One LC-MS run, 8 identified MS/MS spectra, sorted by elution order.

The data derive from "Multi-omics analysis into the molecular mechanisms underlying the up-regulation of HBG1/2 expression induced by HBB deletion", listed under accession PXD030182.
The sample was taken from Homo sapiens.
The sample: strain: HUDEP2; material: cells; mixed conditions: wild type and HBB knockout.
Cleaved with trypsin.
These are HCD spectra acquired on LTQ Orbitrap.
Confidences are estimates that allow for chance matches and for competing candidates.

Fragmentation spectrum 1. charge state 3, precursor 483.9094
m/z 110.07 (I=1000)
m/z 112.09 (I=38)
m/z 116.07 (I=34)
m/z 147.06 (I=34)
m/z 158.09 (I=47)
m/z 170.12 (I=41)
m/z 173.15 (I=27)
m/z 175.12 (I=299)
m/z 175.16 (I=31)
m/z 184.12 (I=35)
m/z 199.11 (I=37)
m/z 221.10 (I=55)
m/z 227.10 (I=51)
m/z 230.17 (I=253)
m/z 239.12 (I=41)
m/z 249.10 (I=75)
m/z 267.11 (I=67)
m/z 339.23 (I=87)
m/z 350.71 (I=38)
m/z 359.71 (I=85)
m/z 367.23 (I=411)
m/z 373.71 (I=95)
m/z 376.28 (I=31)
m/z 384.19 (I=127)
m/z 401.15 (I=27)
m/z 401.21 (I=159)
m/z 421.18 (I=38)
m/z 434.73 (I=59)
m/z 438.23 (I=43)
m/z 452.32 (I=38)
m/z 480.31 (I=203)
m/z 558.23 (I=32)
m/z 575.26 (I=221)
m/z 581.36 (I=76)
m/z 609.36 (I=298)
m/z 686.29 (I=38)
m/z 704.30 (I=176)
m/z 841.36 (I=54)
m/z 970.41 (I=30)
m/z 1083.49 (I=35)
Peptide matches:
1. [+229.1629]-HLEHEC[+71.0371]PER (0.90)
Explained peaks:
* 110.07 = H immonium
* 367.23 = b1
* 175.12 = y1
* 609.36 = b3
* 230.17 = cleaved tag
* 575.26 = y4
* 480.31 = b2
* 704.30 = y5
* 401.21 = y3
* 384.19 = y3-NH3
* 373.71 = b4²⁺
* 339.23 = a1
* 581.36 = a3
* 249.10 = int EH-H2O
* 267.11 = int EH
* 841.36 = y6
* 227.10 = int PE
* 158.09 = y1-NH3
* 438.23 = b5²⁺
* 239.12 = int EH-CO
* 112.09 = R-NH3 immonium
* 421.18 = y6²⁺
* 686.29 = y5-H2O
* 452.32 = a2
* 199.11 = int PE-CO
* 184.12 = b1²⁺
* 1083.49 = y8
* 558.23 = y4-NH3
* 970.41 = y7
* 401.15 = int EC[+71.0371]P

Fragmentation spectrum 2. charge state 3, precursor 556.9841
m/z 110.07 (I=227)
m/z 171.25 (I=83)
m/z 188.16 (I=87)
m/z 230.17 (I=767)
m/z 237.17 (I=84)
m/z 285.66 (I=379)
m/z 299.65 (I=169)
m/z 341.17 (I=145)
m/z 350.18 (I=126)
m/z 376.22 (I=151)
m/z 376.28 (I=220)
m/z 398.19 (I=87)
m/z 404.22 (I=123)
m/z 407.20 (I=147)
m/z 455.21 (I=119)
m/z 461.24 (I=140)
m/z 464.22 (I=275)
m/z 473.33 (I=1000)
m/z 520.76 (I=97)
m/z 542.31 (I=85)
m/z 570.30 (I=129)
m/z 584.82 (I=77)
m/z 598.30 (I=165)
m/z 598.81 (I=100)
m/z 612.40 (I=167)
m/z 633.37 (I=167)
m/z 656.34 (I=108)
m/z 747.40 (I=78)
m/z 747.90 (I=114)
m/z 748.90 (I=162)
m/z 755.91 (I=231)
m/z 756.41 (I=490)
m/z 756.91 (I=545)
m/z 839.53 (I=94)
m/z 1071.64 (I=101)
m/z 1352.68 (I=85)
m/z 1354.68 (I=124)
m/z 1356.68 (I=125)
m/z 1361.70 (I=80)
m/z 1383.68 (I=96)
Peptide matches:
1. [+229.1629]-C[+71.0371]GHTNNLRPK[+229.1629] (0.90)
Explained peaks:
* 473.33 = y2
* 230.17 = cleaved tag
* 464.22 = b6²⁺
* 110.07 = H immonium
* 376.28 = y1
* 299.65 = b3²⁺
* 612.40 = y3-NH3
* 633.37 = y9²⁺
* 598.30 = b3
* 376.22 = a1
* 407.20 = b5²⁺
* 341.17 = b4-H2O²⁺
* 461.24 = b2
* 570.30 = a3
* 350.18 = b4²⁺
* 404.22 = b1
* 455.21 = b6-H2O²⁺
* 1071.64 = y7
* 598.81 = b8²⁺
* 520.76 = b7²⁺
* 839.53 = y5-NH3
* 398.19 = b5-H2O²⁺
* 237.17 = y2²⁺

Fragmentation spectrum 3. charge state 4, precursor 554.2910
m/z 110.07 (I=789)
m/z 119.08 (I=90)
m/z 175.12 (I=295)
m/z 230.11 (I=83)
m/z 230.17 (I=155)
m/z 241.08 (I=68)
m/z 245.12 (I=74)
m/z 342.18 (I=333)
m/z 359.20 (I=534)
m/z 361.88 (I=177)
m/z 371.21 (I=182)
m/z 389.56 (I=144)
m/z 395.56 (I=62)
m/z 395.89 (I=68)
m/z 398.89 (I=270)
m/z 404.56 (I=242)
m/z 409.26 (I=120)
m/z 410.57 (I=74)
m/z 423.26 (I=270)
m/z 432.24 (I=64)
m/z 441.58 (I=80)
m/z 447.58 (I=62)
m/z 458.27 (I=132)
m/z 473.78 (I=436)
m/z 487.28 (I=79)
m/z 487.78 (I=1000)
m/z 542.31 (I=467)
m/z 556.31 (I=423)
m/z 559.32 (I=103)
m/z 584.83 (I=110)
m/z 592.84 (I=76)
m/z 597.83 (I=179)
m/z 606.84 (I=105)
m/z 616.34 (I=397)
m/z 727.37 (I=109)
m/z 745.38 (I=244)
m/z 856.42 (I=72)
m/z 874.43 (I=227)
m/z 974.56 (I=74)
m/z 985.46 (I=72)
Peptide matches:
1. [TMT6plex]-EK[TMT6plex]EEHTQEEGTVPSR (0.99)
Order not shown by the fragments: E1-E3, P13-S14
Explained peaks:
* 487.78 = b4²⁺
* 110.07 = H immonium
* 359.20 = y3
* 556.31 = b5²⁺
* 616.34 = y6
* 342.18 = y3-NH3
* 175.12 = y1
* 423.26 = b3²⁺
* 745.38 = y7
* 874.43 = y8
* 371.21 = b5³⁺
* 597.83 = b6-H2O²⁺
* 230.17 = cleaved tag
* 458.27 = y4
* 727.37 = y7-H2O
* 606.84 = b6²⁺
* 559.32 = y5
* 230.11 = int TQ
* 245.12 = y2-NH3
* 974.56 = b4
* 985.46 = y9-NH3
* 856.42 = y8-H2O
* 447.58 = b7³⁺

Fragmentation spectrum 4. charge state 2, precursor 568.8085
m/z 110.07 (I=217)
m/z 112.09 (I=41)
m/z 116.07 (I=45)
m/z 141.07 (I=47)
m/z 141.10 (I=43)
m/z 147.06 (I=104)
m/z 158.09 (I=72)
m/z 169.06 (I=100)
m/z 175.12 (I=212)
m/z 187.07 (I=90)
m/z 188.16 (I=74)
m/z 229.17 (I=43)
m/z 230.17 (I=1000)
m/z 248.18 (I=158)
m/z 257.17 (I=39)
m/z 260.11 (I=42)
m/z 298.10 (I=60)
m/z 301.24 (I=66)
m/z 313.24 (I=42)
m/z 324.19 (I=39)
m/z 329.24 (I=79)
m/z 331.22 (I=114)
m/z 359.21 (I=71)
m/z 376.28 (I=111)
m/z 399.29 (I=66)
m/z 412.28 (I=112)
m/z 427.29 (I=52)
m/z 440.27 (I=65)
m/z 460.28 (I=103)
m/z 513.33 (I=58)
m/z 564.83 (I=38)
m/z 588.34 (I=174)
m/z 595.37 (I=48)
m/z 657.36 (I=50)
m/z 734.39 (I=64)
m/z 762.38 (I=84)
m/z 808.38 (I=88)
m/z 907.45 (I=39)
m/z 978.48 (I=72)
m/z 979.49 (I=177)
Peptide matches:
1. [+229.1629]-VMQC[+71.0371]LSR (0.90)
Explained peaks:
* 230.17 = cleaved tag
* 175.12 = y1
* 588.34 = b3
* 460.28 = b2
* 808.38 = y6
* 762.38 = b4
* 329.24 = b1
* 158.09 = y1-NH3
* 301.24 = a1
* 734.39 = a4
* 112.09 = R-NH3 immonium

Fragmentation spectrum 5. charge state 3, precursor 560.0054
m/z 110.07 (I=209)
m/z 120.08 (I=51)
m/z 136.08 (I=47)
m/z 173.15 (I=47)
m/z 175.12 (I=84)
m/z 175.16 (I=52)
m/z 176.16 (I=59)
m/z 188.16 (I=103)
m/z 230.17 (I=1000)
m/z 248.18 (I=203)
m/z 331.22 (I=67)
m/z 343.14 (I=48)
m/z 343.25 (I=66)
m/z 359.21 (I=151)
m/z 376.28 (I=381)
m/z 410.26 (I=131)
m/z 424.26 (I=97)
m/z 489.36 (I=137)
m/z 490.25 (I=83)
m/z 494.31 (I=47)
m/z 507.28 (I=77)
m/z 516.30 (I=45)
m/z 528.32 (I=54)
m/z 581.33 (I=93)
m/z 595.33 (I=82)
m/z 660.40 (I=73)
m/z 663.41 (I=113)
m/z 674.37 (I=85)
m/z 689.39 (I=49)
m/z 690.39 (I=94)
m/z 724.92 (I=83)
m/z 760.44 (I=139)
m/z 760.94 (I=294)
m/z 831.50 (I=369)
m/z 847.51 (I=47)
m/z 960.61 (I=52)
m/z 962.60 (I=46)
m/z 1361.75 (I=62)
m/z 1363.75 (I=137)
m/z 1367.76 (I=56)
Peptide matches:
1. [+229.1629]-EMK[+229.1629]PAC[+71.0371]IK[+229.1629] (0.90)
Explained peaks:
* 230.17 = cleaved tag
* 376.28 = y1
* 831.50 = y5
* 359.21 = b1
* 489.36 = y2
* 663.41 = y3
* 424.26 = b3²⁺
* 490.25 = b2
* 595.33 = b6²⁺
* 660.40 = y7²⁺
* 331.22 = a1
* 343.14 = int PAC[+71.0371]
* 847.51 = b3

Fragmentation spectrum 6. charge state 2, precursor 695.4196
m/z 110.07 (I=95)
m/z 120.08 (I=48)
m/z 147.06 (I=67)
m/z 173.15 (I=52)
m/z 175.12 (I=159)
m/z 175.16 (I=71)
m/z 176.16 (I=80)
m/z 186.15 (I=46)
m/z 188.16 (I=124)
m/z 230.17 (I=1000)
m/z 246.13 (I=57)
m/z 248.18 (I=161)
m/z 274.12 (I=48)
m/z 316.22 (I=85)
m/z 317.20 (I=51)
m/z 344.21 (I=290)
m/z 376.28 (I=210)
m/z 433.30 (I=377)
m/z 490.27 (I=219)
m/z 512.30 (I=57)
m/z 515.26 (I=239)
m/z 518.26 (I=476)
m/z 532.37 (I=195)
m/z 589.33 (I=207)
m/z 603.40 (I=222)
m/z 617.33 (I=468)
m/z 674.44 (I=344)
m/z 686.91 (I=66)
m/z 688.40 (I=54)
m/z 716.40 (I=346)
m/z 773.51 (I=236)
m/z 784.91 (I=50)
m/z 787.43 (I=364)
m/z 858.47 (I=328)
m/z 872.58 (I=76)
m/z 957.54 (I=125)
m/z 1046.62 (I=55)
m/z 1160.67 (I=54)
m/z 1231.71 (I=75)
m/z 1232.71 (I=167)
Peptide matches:
1. [+229.1629]-NC[+71.0371]VVAAVGK[+229.1629] (0.90)
Explained peaks:
* 230.17 = cleaved tag
* 518.26 = b2
* 617.33 = b3
* 433.30 = y2
* 787.43 = b5
* 716.40 = b4
* 674.44 = y5
* 858.47 = b6
* 344.21 = b1
* 773.51 = y6
* 603.40 = y4
* 490.27 = a2
* 376.28 = y1
* 589.33 = a3
* 532.37 = y3
* 957.54 = b7
* 316.22 = a1
* 872.58 = y7
* 686.91 = parent-NH3²⁺
* 246.13 = int C[+71.0371]V-CO
* 1046.62 = y8
* 688.40 = a4
* 274.12 = int C[+71.0371]V

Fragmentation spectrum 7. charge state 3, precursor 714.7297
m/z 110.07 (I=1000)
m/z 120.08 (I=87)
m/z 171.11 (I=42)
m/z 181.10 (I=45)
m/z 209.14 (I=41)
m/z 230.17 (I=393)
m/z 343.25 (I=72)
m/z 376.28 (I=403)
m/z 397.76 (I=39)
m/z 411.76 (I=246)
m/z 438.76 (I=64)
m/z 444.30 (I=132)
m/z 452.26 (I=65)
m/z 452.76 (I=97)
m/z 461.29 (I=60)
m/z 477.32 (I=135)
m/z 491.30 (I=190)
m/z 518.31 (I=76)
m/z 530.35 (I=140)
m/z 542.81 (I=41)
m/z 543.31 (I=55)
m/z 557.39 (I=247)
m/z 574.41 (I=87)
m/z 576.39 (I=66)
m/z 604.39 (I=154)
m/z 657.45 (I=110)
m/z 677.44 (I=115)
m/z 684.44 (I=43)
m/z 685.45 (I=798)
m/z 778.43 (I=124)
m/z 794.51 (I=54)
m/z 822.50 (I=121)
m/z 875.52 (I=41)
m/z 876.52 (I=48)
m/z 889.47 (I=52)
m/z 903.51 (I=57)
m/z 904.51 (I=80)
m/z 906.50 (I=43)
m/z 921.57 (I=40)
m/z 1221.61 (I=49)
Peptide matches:
1. [+229.1629]-LTLQHVNSNQC[+71.0371]LDK[+229.1629] (0.90)
Explained peaks:
* 110.07 = H immonium
* 685.45 = b4
* 376.28 = y1
* 230.17 = cleaved tag
* 557.39 = b3
* 411.76 = b5²⁺
* 491.30 = y2
* 604.39 = y3
* 444.30 = b2
* 778.43 = y4
* 822.50 = b5
* 657.45 = a4
* 518.31 = b7²⁺
* 343.25 = b1
* 461.29 = b6²⁺
* 794.51 = a5
* 889.47 = y5-NH3
* 1221.61 = y8
* 906.50 = y5
* 921.57 = b6

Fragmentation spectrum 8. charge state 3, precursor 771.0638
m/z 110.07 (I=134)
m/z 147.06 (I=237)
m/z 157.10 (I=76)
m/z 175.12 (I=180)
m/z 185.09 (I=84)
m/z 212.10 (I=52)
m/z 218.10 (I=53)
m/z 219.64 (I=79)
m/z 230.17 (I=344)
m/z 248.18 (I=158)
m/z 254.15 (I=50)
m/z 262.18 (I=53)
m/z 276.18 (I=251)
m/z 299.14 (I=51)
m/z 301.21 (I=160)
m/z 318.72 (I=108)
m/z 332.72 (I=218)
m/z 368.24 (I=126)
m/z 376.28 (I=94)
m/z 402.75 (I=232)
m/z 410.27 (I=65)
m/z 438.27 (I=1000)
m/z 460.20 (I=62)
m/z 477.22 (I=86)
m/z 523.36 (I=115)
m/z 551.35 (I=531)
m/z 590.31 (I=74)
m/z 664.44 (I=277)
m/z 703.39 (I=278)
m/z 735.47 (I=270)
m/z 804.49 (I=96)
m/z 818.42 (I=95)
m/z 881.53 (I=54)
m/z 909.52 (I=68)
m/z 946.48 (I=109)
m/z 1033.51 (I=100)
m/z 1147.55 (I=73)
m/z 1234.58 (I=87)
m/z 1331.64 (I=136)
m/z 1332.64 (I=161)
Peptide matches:
1. [+229.1629]-AHILAC[+71.0371]APSNSGADLLC[+71.0371]QR (0.90)
Explained peaks:
* 438.27 = b2
* 551.35 = b3
* 230.17 = cleaved tag
* 703.39 = y5
* 664.44 = b4
* 735.47 = b5
* 276.18 = b3²⁺
* 332.72 = b4²⁺
* 175.12 = y1
* 1332.64 = y12 isotope
* 301.21 = b1
* 1331.64 = y12
* 110.07 = H immonium
* 368.24 = b5²⁺
* 523.36 = a3
* 946.48 = y8
* 1033.51 = y9
* 818.42 = y6
* 1234.58 = y11
* 477.22 = y3
* 185.09 = int PS
* 219.64 = b2²⁺
* 157.10 = int PS-CO
* 590.31 = y4
* 1147.55 = y10
* 909.52 = b6
* 410.27 = a2
* 460.20 = y3-NH3
* 881.53 = a6
* 299.14 = int PSN